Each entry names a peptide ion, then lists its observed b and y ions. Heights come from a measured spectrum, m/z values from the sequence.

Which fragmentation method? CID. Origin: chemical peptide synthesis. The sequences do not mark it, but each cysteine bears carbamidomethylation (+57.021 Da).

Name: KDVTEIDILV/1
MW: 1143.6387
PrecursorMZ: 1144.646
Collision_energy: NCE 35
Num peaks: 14
343.198 3 b3
344.254 4 y3
444.245 4 b4
459.281 6 y4
572.365 10 y5
573.288 20 b5
686.372 48 b6
701.408 5 y6
801.399 53 b7
802.456 100 y7
901.524 4 y8
914.483 96 b8
1016.551 3 y9
1027.567 57 b9

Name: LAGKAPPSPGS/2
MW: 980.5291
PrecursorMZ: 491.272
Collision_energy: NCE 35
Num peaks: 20
185.128 23 b2
242.150 14 b3
260.124 68 y3
347.156 3 y4
361.713 1 b8++
370.245 31 b4
399.211 84 y9++
410.240 4 b9++
434.730 7 y10++
438.751 24 b10++
441.282 46 b5
444.209 5 y5
538.335 5 b6
541.262 57 y6
612.299 34 y7
635.388 3 b7
722.420 100 b8
740.394 2 y8
797.415 92 y9
868.452 11 y10

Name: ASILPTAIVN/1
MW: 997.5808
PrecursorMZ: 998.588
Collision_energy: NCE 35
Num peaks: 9
385.245 2 b4
482.297 24 b5
583.345 8 b6
614.351 100 y6
654.382 39 b7
727.435 31 y7
767.466 61 b8
840.519 6 y8
866.535 56 b9

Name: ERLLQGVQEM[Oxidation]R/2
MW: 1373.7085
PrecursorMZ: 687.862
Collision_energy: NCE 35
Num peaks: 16
286.151 7 b2
322.154 25 y2
399.235 2 b3
512.319 5 b4
579.255 5 y4
623.340 91 y10++
640.378 11 b5
697.399 2 b6
735.345 14 y6
796.468 14 b7
863.404 7 y7
924.526 14 b8
976.488 7 y8
1053.569 100 b9
1089.572 11 y9
1200.604 7 b10

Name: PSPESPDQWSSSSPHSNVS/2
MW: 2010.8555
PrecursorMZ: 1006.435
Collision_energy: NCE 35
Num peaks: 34
411.187 6 b4
498.219 6 b5
543.252 9 y5
587.760 1 y11++
640.305 23 y6
709.303 3 y13++
710.299 18 b7
727.337 9 y7
757.829 3 y14++
801.345 9 y15++
803.842 29 b15++
814.369 9 y8
838.358 10 b8
847.358 6 b16++
865.866 3 y16++
901.401 41 y9
904.380 24 b17++
914.393 100 y17++
953.914 76 b18++
957.909 7 y18++
988.433 54 y10
1024.437 9 b9
1111.469 7 b10
1174.512 16 y11
1198.501 5 b11
1285.533 17 b12
1302.571 12 y12
1372.565 11 b13
1417.598 2 y13
1469.618 2 b14
1514.651 24 y14
1601.683 12 y15
1606.677 3 b15
1827.778 1 y17

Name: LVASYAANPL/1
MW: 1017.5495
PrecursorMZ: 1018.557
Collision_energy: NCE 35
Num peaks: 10
343.198 1 y3
485.272 3 y5
534.292 3 b5
605.329 10 b6
648.335 10 y6
676.366 21 b7
735.367 6 y7
790.409 100 b8
806.404 8 y8
887.462 10 b9

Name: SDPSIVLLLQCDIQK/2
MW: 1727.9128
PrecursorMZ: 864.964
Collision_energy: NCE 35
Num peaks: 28
275.171 7 y2
387.151 2 b4
388.255 10 y3
500.235 11 b5
503.282 25 y4
509.273 1 y8++
599.304 30 b6
615.350 4 y10++
663.313 65 y5
671.892 2 y11++
712.388 39 b7
715.408 1 y12++
763.934 64 y13++
791.372 100 y6
821.448 5 y14++
825.472 93 b8
904.456 87 y7
938.556 93 b9
1017.540 47 y8
1066.614 27 b10
1130.624 42 y9
1226.645 23 b11
1229.692 31 y10
1341.672 11 b12
1342.776 7 y11
1454.756 23 b13
1526.861 1 y13
1582.815 26 b14

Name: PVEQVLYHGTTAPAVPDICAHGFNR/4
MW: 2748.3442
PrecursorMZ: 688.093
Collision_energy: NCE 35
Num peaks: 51
315.659 1 y5++
326.171 4 b3
431.193 2 y7++
436.230 2 y3
454.230 5 b4
483.756 6 b8++
485.238 26 y13+++
487.735 24 y8++
493.252 10 y4
508.917 2 y14+++
512.267 3 b9++
545.248 1 y9++
553.298 6 b5
562.790 10 b10++
576.283 1 y16+++
593.775 41 y10++
595.290 11 y17+++
613.314 7 b11++
630.311 12 y5
640.976 13 y18+++
643.309 11 y11++
648.833 6 b12++
666.382 7 b6
678.828 26 y12++
697.359 1 b13++
701.348 5 y6
727.354 100 y13++
732.878 21 b14++
753.041 3 b21+++
762.872 12 y14++
766.048 10 y21+++
782.412 10 b15++
808.734 5 y22+++
813.396 12 y15++
829.445 4 b7
830.938 3 b16++
851.748 88 y23+++
861.378 7 y7
863.920 5 y16++
884.771 10 y24+++
888.452 4 b17++
892.431 15 y17++
960.960 5 y18++
966.504 2 b8
974.463 3 y8
1042.492 2 y19++
1089.489 2 y9
1124.573 2 b10
1186.542 23 y10
1225.621 2 b11
1296.658 8 b12